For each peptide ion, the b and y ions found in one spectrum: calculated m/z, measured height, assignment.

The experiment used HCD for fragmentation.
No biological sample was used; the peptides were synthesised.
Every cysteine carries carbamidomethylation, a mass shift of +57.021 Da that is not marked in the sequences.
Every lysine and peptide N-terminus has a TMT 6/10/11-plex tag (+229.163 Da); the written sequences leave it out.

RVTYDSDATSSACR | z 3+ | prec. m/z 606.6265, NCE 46
(1432.601,1%)[y13+] (1333.532,1%)[y12+] (1232.485,2%)[y11+] (1137.574,2%)[b8+] (1069.422,4%)[y10+] (1066.537,20%)[b7+] (954.395,14%)[y9+] (951.510,3%)[b6+] (867.362,8%)[y8+] (864.478,16%)[b5+]
(752.336,35%)[y7+] (749.451,4%)[b4+] (681.298,31%)[y6+] (619.814,4%)[b9++] (586.387,4%)[b3+] (580.251,45%)[y5+] (569.291,8%)[b8++] (533.772,100%)[b7++] (493.219,27%)[y4+] (485.340,2%)[b2+]
(476.258,8%)[b6++] (432.742,81%)[b5++] (406.187,15%)[y3+] (386.271,11%)[b1+] (375.229,5%)[b4++] (335.150,10%)[y2+] (293.697,7%)[b3++] (243.174,1%)[b2++] (193.639,21%)[b1++] (175.119,45%)[y1+]

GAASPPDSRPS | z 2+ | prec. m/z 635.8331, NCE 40
(984.474,2%)[y10+] (913.437,5%)[y9+] (912.462,4%)[b8+] (842.400,4%)[y8+] (825.430,32%)[b7+] (755.368,10%)[y7+] (658.315,2%)[y6+] (613.351,1%)[b5+] (583.312,3%)[b10++] (561.263,1%)[y5+]
(534.785,15%)[b9++] (516.298,56%)[b4+] (446.236,100%)[y4+] (429.266,25%)[b3+] (359.204,7%)[y3+] (358.229,16%)[b2+] (287.192,8%)[b1+] (203.103,26%)[y2+]

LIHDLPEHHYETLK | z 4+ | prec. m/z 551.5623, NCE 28
(1047.604,2%)[b7+] (1019.572,2%)[y6+] (882.513,10%)[y5+] (821.508,5%)[b5+] (805.922,8%)[y11++] (748.409,9%)[y10++] (719.450,16%)[y4+] (708.424,11%)[b4+] (691.867,50%)[y9++] (661.364,4%)[b9++]
(643.341,2%)[y8++] (592.835,16%)[b8++] (590.407,20%)[y3+] (583.304,3%)[y12+++] (578.819,21%)[y7++] (572.297,5%)[b12+++] (538.614,14%)[b11+++] (524.305,8%)[b7++] (510.290,17%)[y6++] (499.275,7%)[y10+++]
(495.600,7%)[b10+++] (489.360,13%)[y2+] (461.580,12%)[y9+++] (459.784,2%)[b6++] (456.338,18%)[b2+] (441.245,11%)[b9+++] (411.258,28%)[b5++] (376.276,26%)[y1+] (354.716,100%)[b4++] (343.254,5%)[b1+]
(297.202,21%)[b3++]

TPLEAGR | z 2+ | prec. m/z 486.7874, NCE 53
(670.397,8%)[b4+] (642.357,19%)[y6+] (545.304,11%)[y5+] (541.355,25%)[b3+] (432.220,12%)[y4+] (428.271,5%)[b2+] (331.218,100%)[b1+] (303.178,63%)[y3+] (232.140,17%)[y2+] (175.119,83%)[y1+]

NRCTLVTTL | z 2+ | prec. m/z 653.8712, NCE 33
(1175.640,2%)[b8+] (1074.593,13%)[b7+] (973.545,31%)[b6+] (874.477,14%)[b5+] (761.393,2%)[b4+] (588.324,88%)[b8++] (537.800,100%)[b7++] (500.314,4%)[b2+] (487.276,95%)[b6++] (437.742,46%)[b5++]
(433.266,2%)[y4+] (381.200,14%)[b4++] (344.213,3%)[b1+] (334.197,14%)[y3+] (233.150,47%)[y2+] (132.102,7%)[y1+]

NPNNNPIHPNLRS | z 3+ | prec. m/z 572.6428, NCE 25
(993.531,21%)[b7+] (933.526,14%)[y8+] (836.474,6%)[y7+] (783.395,48%)[b5+] (723.390,68%)[y6+] (686.858,6%)[y12++] (669.352,11%)[b4+] (586.331,100%)[y5+] (581.310,3%)[y10++] (565.799,70%)[b8++]
(555.309,11%)[b3+] (524.288,7%)[y9++] (489.278,3%)[y4+] (467.267,37%)[y8++] (362.198,39%)[y6++] (344.213,10%)[b1+]

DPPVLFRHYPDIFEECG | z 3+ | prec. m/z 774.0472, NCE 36
(1054.625,2%)[b7+] (1043.036,8%)[b15++] (978.514,18%)[b14++] (913.993,15%)[b13++] (898.524,2%)[b6+] (840.459,31%)[b12++] (783.917,100%)[b11++] (751.455,3%)[b5+] (726.404,2%)[b10++] (677.877,21%)[b9++]
(638.371,7%)[b4+] (596.345,15%)[b8++] (527.816,10%)[b7++] (442.250,5%)[b2+] (365.113,3%)[y3+] (345.197,89%)[b1+] (236.070,45%)[y2+]

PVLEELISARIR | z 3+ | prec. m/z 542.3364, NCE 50
(1199.711,2%)[y10+] (1086.627,3%)[y9+] (957.584,2%)[y8+] (910.545,4%)[b6+] (828.541,4%)[y7+] (797.461,33%)[b5+] (715.457,6%)[y6+] (668.418,72%)[b4+] (602.373,12%)[y5+] (539.375,67%)[b3+]
(515.341,4%)[y4+] (479.296,2%)[y8++] (444.304,2%)[y3+] (426.291,100%)[b2+] (414.774,2%)[y7++] (358.232,2%)[y6++] (327.223,5%)[b1+] (301.690,3%)[y5++] (288.203,14%)[y2+] (258.174,2%)[y4++]
(175.119,51%)[y1+]

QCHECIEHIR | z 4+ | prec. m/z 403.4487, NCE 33
(956.462,10%)[y7+] (827.419,10%)[y6+] (784.361,14%)[b4+] (667.389,20%)[y5+] (655.318,19%)[b3+] (593.763,7%)[b7++] (554.305,64%)[y4+] (547.264,7%)[y8++] (529.241,4%)[b6++] (518.259,52%)[b2+]
(472.699,81%)[b5++] (425.262,100%)[y3+] (414.213,10%)[y6++] (392.684,93%)[b4++] (365.178,3%)[y8+++] (358.229,52%)[b1+] (334.198,3%)[y5++] (328.163,46%)[b3++] (288.203,95%)[y2+] (213.135,31%)[y3++]
(175.119,83%)[y1+]

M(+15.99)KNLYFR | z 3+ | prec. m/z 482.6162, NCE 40
(712.378,14%)[y5+] (598.335,11%)[y4+] (562.831,17%)[b5++] (535.321,46%)[y6++] (485.251,19%)[y3+] (481.299,9%)[b4++] (424.757,15%)[b3++] (367.735,2%)[b2++] (322.187,14%)[y2+] (175.119,100%)[y1+]

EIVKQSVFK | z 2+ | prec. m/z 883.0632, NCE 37
(1406.914,17%)[y8+] (1389.851,18%)[b8+] (1293.829,19%)[y7+] (1242.782,31%)[b7+] (1194.761,42%)[y6+] (1143.714,34%)[b6+] (1056.682,38%)[b5+] (928.623,61%)[b4+] (837.503,55%)[y5+] (709.445,59%)[y4+]
(703.960,53%)[y8++] (695.429,13%)[b8++] (647.418,21%)[y7++] (622.413,36%)[y3+] (621.895,18%)[b7++] (597.884,26%)[y6++] (572.361,23%)[b6++] (571.365,50%)[b3+] (528.845,9%)[b5++] (523.344,76%)[y2+]
(472.297,83%)[b2+] (376.276,100%)[y1+] (359.213,99%)[b1+]

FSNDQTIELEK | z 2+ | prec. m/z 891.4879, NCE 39
(1406.700,12%)[b10+] (1405.737,9%)[y10+] (1318.705,3%)[y9+] (1277.657,10%)[b9+] (1204.662,5%)[y8+] (1164.573,29%)[b8+] (1089.635,15%)[y7+] (1035.531,17%)[b7+] (961.577,14%)[y6+] (922.447,37%)[b6+]
(860.529,16%)[y5+] (821.399,31%)[b5+] (747.445,36%)[y4+] (693.341,100%)[b4+] (618.402,41%)[y3+] (578.314,17%)[b3+] (505.318,42%)[y2+] (481.292,7%)[y6++] (464.271,26%)[b2+] (377.239,54%)[b1+]
(376.276,93%)[y1+]